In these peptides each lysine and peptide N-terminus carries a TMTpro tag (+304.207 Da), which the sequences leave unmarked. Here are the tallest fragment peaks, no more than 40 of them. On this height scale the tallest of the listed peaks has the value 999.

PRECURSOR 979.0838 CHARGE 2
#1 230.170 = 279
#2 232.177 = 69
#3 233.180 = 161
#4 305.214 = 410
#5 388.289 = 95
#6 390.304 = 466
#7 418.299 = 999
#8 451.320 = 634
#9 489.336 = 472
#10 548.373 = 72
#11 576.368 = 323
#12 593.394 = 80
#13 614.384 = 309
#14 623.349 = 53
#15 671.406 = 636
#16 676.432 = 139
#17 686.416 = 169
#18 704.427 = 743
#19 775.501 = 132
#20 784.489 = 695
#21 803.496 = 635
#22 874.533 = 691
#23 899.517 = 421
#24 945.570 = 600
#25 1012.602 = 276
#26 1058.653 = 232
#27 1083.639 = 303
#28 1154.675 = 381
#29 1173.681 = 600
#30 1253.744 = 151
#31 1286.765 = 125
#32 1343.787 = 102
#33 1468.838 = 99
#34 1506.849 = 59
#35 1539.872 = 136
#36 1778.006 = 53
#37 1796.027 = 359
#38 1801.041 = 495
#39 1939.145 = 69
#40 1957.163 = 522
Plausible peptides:
#1 IASQVAALDLGYK (prob. 99%)
Modified residues: only the fixed ones
Precursor mass error: -0.5 ppm
Explained intensity: 87%
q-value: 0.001
Source protein: NADH-ubiquinone oxidoreductase 75 kDa subunit, mitochondrial (NDUFS1, P28331)
Taxon: Homo sapiens
Marked peaks: 305.214 cleaved tag | 390.304 a1 | 418.299 b1 | 451.320 y1 | 489.336 b2 | 548.373 a3 | 576.368 b3 | 614.384 y2 | 671.406 y3 | 676.432 a4 | 686.416 b4-H2O | 704.427 b4 | 775.501 a5 | 784.489 y4 | 803.496 b5 | 874.533 b6 | 899.517 y5 | 945.570 b7 | 1012.602 y6 | 1058.653 b8 | 1083.639 y7 | 1154.675 y8 | 1173.681 b9 | 1253.744 y9 | 1286.765 b10 | 1343.787 b11 | 1468.838 y11 | 1506.849 b12 | 1539.872 y12 | 1957.163 p

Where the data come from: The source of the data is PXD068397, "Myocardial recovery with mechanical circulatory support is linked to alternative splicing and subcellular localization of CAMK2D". The analysed material came from Homo sapiens. Enzyme used for proteolysis: trypsin. Data acquired on Q Exactive HF-X. The software merged each recognised isotope cluster into one peak at charge 1.